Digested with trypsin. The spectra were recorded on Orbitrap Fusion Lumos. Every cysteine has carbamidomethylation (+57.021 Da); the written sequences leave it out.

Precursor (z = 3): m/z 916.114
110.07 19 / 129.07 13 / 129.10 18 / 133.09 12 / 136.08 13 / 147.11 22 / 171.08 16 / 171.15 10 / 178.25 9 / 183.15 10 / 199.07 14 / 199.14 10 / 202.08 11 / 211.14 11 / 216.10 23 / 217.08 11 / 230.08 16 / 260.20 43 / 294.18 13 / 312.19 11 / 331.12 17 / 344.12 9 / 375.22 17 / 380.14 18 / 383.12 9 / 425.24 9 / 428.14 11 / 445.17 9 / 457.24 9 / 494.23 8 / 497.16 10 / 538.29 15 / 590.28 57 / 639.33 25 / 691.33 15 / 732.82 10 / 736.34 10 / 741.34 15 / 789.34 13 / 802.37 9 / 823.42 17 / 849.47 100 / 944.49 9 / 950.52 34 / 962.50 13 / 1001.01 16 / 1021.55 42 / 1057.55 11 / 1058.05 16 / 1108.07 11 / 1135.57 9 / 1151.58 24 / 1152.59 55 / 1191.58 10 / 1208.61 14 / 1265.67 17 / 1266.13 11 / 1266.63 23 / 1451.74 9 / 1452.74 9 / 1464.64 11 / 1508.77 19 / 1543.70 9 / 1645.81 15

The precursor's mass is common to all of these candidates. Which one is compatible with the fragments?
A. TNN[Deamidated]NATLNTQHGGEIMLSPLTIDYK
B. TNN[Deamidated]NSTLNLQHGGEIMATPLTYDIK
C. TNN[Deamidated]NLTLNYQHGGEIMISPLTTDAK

Choice B (TNN[Deamidated]NSTLNLQHGGEIMATPLTYDIK). Match counts for b and y ions: 11 for A, 25 for B and 7 for C.

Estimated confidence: good, 85%
Alternatives: TN[Deamidated]NNSTLNLQHGGEIMATPLTYDIK - speculative, 10%
Peak annotations, taking the likeliest candidate: [(849.47, "y7"), (590.28, "int(PLTYD)"), (1152.59, "y10"), (260.20, "y2"), (1021.55, "y9"), (950.52, "y8"), (639.33, "y5"), (1151.58, "y21^2"), (216.10, "b2"), (1266.63, "y23^2 isotope"), (147.11, "y1"), (110.07, "immonium H"), (1508.77, "y14"), (129.10, "y1-18"), (380.14, "int(TYD)"), (375.22, "y3"), (1265.67, "y11"), (331.12, "b3"), (823.42, "y15^2"), (1001.01, "y18^2"), (1058.05, "y19^2 isotope"), (230.08, "int(NN[Deamidated])"), (1645.81, "y15"), (538.29, "y4"), (741.34, "b14^2"), (199.07, "b2-17"), (1208.61, "y22^2"), (136.08, "immonium Y"), (294.18, "int(TPL-18)"), (1108.07, "y20^2"), (211.14, "int(PL)"), (1057.55, "y19^2"), (202.08, "int(NS)"), (312.19, "int(TPL)"), (1266.13, "y23^2"), (428.14, "b4-17"), (1464.64, "b14-17"), (183.15, "int(PL-28)"), (732.82, "b14-17^2"), (1452.74, "y13 isotope"), (1451.74, "y13"), (1135.57, "y10-17"), (425.24, "y7^2"), (445.17, "b4"), (344.12, "int(NN[Deamidated]N)")]